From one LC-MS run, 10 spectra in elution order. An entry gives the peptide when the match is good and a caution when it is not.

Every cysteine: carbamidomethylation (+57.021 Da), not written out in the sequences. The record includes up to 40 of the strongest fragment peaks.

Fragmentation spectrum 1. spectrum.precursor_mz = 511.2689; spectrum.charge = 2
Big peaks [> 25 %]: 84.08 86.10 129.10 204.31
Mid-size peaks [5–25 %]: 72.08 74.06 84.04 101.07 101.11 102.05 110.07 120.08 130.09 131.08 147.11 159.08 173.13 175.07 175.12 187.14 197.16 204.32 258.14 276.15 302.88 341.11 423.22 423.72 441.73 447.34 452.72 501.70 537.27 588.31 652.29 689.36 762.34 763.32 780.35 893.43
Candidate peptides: {"KIQN[Deamidated]NFEK": 0.95}
Mods: deamidation on N4
Chemical formula: C45H72N12O15
Error: -0.7 ppm
Neutral mass: 1020.523 Da
Order taken from the database: none
Labelled peaks: imm E-H2O = 84.04 | imm K-NH3 = 84.08 | imm L/I = 86.10 | imm Q = 101.07 | a1 = 101.11 | imm E = 102.05 | imm F = 120.08 | y1-H2O = 129.10 | y1-NH3 = 130.09 | y1 = 147.11 | y2-H2O = 258.14 | y2 = 276.15 | y3 = 423.22 | y4 = 537.27 | y5 = 652.29 | y6-H2O = 762.34 | y6-NH3 = 763.32 | y6 = 780.35 | y7 = 893.43

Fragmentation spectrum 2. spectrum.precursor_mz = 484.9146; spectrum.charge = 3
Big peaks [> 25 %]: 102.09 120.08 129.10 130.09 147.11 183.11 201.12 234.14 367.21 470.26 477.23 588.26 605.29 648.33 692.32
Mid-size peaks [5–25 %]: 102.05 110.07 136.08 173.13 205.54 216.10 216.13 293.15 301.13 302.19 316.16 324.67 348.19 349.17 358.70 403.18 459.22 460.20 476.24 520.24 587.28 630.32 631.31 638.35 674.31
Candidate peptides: {"KKEFDISQQN[Deamidated]SK": 0.85, "KKEFDISQQ[Deamidated]NSK": 0.10}
Too few site-determining ions to place the modification firmly.
Mods: deamidation on N10
Chemical formula: C62H101N17O23
Error: -2.5 ppm
Neutral mass: 1451.722 Da
Order taken from the database: E3-D5
Labelled peaks under the best match: imm E = 102.05 | imm F = 120.08 | b2^2 = 129.10 | y1-NH3 = 130.09 | y1 = 147.11 | int(IS-CO) = 173.13 | int(IS-H2O) = 183.11 | int(IS) = 201.12 | int(SQ) = 216.10 | y2-H2O = 216.13 | y2 = 234.14 | b5-NH3^2 = 316.16 | b5^2 = 324.67 | y3 = 349.17 | y4-H2O = 459.22 | y4-NH3 = 460.20 | y4 = 477.23 | int(KEFD) = 520.24 | y5-H2O = 587.28 | y5-NH3 = 588.26 | y5 = 605.29 | b5-H2O = 630.32 | b5-NH3 = 631.31 | b5 = 648.33 | y6-H2O = 674.31 | y6 = 692.32

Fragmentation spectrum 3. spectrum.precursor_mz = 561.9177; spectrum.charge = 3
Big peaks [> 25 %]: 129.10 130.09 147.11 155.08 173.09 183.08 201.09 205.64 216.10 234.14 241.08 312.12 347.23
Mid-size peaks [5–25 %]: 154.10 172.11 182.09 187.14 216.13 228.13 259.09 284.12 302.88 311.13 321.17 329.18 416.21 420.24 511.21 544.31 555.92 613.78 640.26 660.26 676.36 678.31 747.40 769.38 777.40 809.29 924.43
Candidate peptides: {"QAEEAEEQANTNLSK plus a sodium ion in place of a proton (+21.982 Da), site not determined": 0.90}
Neutral mass: 1682.731 Da
Labelled peaks: y1-H2O = 129.10 | y1-NH3 = 130.09 | y1 = 147.11 | a2 = 172.11 | int(AE-CO) = 173.09 | b2-H2O = 182.09 | b2-NH3 = 183.08 | int(AE) = 201.09 | int(NT) = 216.10 | y2-H2O = 216.13 | int(NL) = 228.13 | y2 = 234.14 | int(EE-H2O) = 241.08 | int(EE) = 259.09 | b3-H2O = 311.13 | b3-NH3 = 312.12 | int(TNL) = 329.18 | y3 = 347.23 | int(TNLS) = 416.21 | b5-H2O = 511.21 | y5-H2O = 544.31 | prec-H2O^3 = 555.92 | y11^2 = 613.78 | y6 = 676.36 | y12^2 = 678.31 | y7 = 747.40 | b7 = 809.29

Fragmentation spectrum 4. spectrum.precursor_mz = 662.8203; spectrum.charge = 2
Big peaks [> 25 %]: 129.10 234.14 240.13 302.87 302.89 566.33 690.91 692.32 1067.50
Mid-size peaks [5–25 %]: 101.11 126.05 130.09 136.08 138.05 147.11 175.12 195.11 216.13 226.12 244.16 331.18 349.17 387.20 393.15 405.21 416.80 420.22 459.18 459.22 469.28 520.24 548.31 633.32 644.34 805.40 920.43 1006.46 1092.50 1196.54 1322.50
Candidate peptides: {"KEFDISQQN[Deamidated]SK": 0.95}
Mods: deamidation on N9
Chemical formula: C56H89N15O22
Error: -3.5 ppm
Neutral mass: 1323.626 Da
Order taken from the database: S6-Q8
Labelled peaks: a1 = 101.11 | y1-H2O = 129.10 | y1-NH3 = 130.09 | y1 = 147.11 | y2-H2O = 216.13 | y2 = 234.14 | b2-H2O = 240.13 | y3 = 349.17 | b3-H2O = 387.20 | b3 = 405.21 | int(SQQN[Deamidated]) = 459.18 | y4-H2O = 459.22 | b5 = 633.32 | y6 = 692.32 | y7 = 805.40 | y8 = 920.43 | y9 = 1067.50 | y10 = 1196.54

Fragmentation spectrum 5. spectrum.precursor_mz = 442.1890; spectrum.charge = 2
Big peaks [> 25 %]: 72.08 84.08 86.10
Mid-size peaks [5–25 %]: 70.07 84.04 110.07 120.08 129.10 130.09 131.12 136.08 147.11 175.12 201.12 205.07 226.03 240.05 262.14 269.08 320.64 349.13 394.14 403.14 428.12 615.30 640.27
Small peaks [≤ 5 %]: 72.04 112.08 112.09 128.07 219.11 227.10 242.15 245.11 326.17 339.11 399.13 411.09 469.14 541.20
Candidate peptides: {"LQDLVDK, carrying an iron(III) ion in place of three protons (+52.911 Da) at an undetermined site": 0.25}
Neutral mass: 882.363 Da
Labelled peaks: imm V = 72.08 | imm Q-NH3 = 84.04 | imm K-NH3 = 84.08 | imm L/I = 86.10 | y1-H2O = 129.10 | y1-NH3 = 130.09 | y1 = 147.11 | b2 = 242.15 | y2-NH3 = 245.11 | y2 = 262.14

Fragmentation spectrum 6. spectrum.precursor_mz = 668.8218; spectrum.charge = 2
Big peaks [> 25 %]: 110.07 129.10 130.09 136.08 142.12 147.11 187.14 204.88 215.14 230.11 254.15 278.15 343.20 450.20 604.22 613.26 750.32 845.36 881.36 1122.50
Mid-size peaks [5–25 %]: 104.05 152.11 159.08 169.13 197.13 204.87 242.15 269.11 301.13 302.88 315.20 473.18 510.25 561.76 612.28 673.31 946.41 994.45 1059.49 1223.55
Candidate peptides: {"LTGAIMHYGN[Deamidated]MK": 0.98}
Mods: deamidation on N10
Chemical formula: C58H93N15O17S2
Error: -1.9 ppm
Neutral mass: 1335.629 Da
Order taken from the database: G3-A4, G9-N10
Labelled peaks: imm M = 104.05 | imm H = 110.07 | y1-H2O = 129.10 | y1-NH3 = 130.09 | imm Y = 136.08 | y1 = 147.11 | int(TG) = 159.08 | a2 = 187.14 | b2-H2O = 197.13 | b2 = 215.14 | int(TGA) = 230.11 | int(GAI) = 242.15 | b3-H2O = 254.15 | int(MH) = 269.11 | y2 = 278.15 | int(HY) = 301.13 | a4 = 315.20 | b4 = 343.20 | y4 = 450.20 | int(HYGN[Deamidated]) = 473.18 | y10^2 = 561.76 | y11^2 = 612.28 | y5 = 613.26 | y6 = 750.32 | y7 = 881.36 | y8 = 994.45 | b10 = 1059.49 | y10 = 1122.50 | y11 = 1223.55

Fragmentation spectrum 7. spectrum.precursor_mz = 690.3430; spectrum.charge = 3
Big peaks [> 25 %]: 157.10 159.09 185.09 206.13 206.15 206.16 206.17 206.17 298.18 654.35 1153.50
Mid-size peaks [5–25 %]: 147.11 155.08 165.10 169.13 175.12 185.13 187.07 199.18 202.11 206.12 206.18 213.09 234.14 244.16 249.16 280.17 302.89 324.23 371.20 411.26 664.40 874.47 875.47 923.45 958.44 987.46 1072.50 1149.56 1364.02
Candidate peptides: {"SPLLGPVSSGWGEM[Oxidation]PSVHSK via the M+1 peak": 0.90}
Mods: oxidation on M14
Chemical formula: C91H142N24O29S
Neutral mass: 2068.007 Da (M+1 peak)
Order taken from the database: S1-P2, G5-V7, S8-W11, G12-M14, P15-V17
Labelled peaks: y1 = 147.11 | a2 = 157.10 | imm W = 159.09 | b2 = 185.09 | y2 = 234.14 | b3-H2O = 280.17 | b3 = 298.18 | int(PLL) = 324.23 | y3 = 371.20 | b4 = 411.26 | y6 = 654.35 | b7 = 664.40 | y9-CH4SO = 923.45 | y9 = 987.46

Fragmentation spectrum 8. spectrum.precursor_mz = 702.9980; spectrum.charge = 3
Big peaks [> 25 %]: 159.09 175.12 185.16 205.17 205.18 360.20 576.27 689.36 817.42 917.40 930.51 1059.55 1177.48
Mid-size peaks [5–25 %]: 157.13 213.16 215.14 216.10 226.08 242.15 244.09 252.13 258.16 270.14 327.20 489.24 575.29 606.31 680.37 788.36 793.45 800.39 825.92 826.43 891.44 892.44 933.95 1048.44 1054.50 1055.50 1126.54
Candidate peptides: {"KMEGDLNEMEIQLSQ[Deamidated]ANR": 0.85, "KMEGDLNEMEIQLSQAN[Deamidated]R": 0.15}
Too few site-determining ions to place the modification firmly.
Mods: deamidation on Q15
Chemical formula: C85H143N25O33S2
Error: +0.0 ppm
Neutral mass: 2105.972 Da
Order taken from the database: K1-N7, A16-N17
Labelled peaks under the best match: y1 = 175.12 | int(NE-CO) = 216.10 | int(NE-H2O) = 226.08 | int(IQ) = 242.15 | int(NE) = 244.09 | y3 = 360.20 | y4 = 489.24 | y5 = 576.27 | y6 = 689.36 | b7 = 788.36 | y7-NH3 = 800.39 | y7 = 817.42 | b8 = 917.40 | y8 = 930.51 | b9 = 1048.44 | y9 = 1059.55 | b10 = 1177.48

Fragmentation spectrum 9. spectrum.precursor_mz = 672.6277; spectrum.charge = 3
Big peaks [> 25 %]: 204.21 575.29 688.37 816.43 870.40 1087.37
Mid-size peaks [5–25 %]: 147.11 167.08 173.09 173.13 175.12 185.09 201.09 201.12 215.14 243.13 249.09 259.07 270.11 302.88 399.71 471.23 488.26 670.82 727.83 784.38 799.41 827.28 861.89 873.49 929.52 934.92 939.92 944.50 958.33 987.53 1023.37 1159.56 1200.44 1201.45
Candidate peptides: {"M[Oxidation]EGDLNEMEIQLSQANR plus a sodium ion in place of a proton (+21.982 Da), site not determined": 0.90}
Neutral mass: 2014.861 Da
Labelled peaks: int(LS-CO) = 173.13 | y1 = 175.12 | int(LS) = 201.12 | int(EI-CO) = 215.14 | int(EI) = 243.13 | a2 = 249.09 | b2-H2O = 259.07 | b3-CH4SO = 270.11 | y7-H2O^2 = 399.71 | y4-NH3 = 471.23 | y4 = 488.26 | y5 = 575.29 | y11^2 = 670.82 | y6 = 688.37 | y12^2 = 727.83 | y13^2 = 784.38 | y7-NH3 = 799.41 | y7 = 816.43 | b7 = 827.28 | y15-NH3^2 = 861.89 | y15^2 = 870.40 | y8 = 929.52 | y16^2 = 934.92 | b8 = 958.33 | b9-CH4SO = 1023.37 | b9 = 1087.37 | b10 = 1200.44 | b10 M+1 = 1201.45

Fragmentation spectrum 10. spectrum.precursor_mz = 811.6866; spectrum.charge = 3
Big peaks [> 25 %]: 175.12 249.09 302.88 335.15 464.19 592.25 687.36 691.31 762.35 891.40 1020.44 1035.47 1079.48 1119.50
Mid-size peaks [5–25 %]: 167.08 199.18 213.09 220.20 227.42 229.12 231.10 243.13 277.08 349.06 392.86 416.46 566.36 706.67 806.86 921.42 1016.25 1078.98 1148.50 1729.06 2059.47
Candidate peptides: {"M[Oxidation]ESDLTQLQTEVEEAVQECR and a sodium ion in place of a proton (+21.982 Da), position not fixed by the fragments": 0.90}
Neutral mass: 2432.038 Da
Labelled peaks: y1 = 175.12 | b2-CH4SO = 213.09 | int(DL) = 229.12 | a2 = 249.09 | b2 = 277.08 | y2 = 335.15 | y3 = 464.19 | y4 = 592.25 | y5 = 691.31 | y6 = 762.35 | y13^2 = 806.86 | y7 = 891.40 | y15^2 = 921.42 | y8 = 1020.44 | y17^2 = 1035.47 | y18^2 = 1078.98 | y18^2 M+1 = 1079.48 | y9 = 1119.50

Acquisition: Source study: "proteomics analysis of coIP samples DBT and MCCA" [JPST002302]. The analysed material came from Mus musculus. Conditions of this sample: treatment: anti-DBT antibody pull-down. The digestion used trypsin. Acquired on Q Exactive with HCD.